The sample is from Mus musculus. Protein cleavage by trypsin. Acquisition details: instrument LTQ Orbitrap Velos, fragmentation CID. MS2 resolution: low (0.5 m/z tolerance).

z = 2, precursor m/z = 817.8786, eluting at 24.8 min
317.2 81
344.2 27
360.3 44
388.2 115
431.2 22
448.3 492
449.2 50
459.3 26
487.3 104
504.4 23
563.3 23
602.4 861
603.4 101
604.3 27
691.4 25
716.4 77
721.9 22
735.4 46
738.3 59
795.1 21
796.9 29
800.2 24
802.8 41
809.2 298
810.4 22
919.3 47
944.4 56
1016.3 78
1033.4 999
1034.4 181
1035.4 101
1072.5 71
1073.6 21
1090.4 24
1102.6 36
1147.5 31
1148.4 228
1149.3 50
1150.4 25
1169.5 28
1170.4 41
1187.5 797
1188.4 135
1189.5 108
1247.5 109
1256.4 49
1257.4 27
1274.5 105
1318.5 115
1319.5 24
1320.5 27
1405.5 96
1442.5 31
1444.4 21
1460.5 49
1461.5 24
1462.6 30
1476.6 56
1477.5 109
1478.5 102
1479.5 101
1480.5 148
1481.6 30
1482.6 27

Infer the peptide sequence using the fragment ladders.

The precursor appears at m/z 817.8786 with charge 2+; its neutral mass is 1633.743 Da.

Here is the y series, read from the C-terminus and starting from water plus a proton (19.018):
y 448.3: +429.3 = a gap that this step does not resolve
y 563.3: +115.0 = D
y 691.4: +128.1 = Q
y 919.3: +227.9 = C(+125.05)
y 1033.4: +114.1 = N
y 1148.4: +115.0 = D
y 1247.5: +99.1 = V
y 1318.5: +71.0 = A
Intact peptide (MH+) less the final y ion: 316.2 = S with the terminal +229.16

b ladder from the N-terminus, baseline proton = 1.007:
b1 317.2: +316.2 = S with the terminal +229.16
b2 388.2: +71.0 = A
b3 487.3: +99.1 = V
b4 602.4: +115.1 = D
b5 716.4: +114.0 = N
b6 944.4: +228.0 = C(+125.05)
b7 1072.5: +128.1 = Q
b8 1187.5: +115.0 = D
b9 1274.5: +87.0 = S
b10 1460.5: +186.0 = W
Delta mass, final b ion to full peptide (MH+ minus water): 156.2 = R

The assignment is [TMT6plex]-SAVDNC[Nethylmaleimide]QDSWR, and calculation gives its mass as 1633.736 Da.

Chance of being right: 0.99
Matched peaks:
448.3,y3 +SWR
563.3,y4 +D
691.4,y5 +Q
919.3,y6 +C[Nethylmaleimide]
1033.4,y7 +N
1148.4,y8 +D
1247.5,y9 +V
1318.5,y10 +A
317.2,b1 +[TMT6plex]-S
388.2,b2 +A
487.3,b3 +V
602.4,b4 +D
716.4,b5 +N
944.4,b6 +C[Nethylmaleimide]
1072.5,b7 +Q
1187.5,b8 +D
1274.5,b9 +S
1460.5,b10 +W
344.2,y2-NH3
431.2,y3-NH3
1016.3,y7-NH3
1169.5,b8-H2O
1170.4,b8-NH3
360.3,a2
459.3,a3
809.2,precursor-H2O²⁺
449.2,y3+i
603.4,b4+i
1034.4,y7+i
1073.6,b7+i
1149.3,y8+i
1188.4,b8+i
1319.5,y10+i
1461.5,b10+i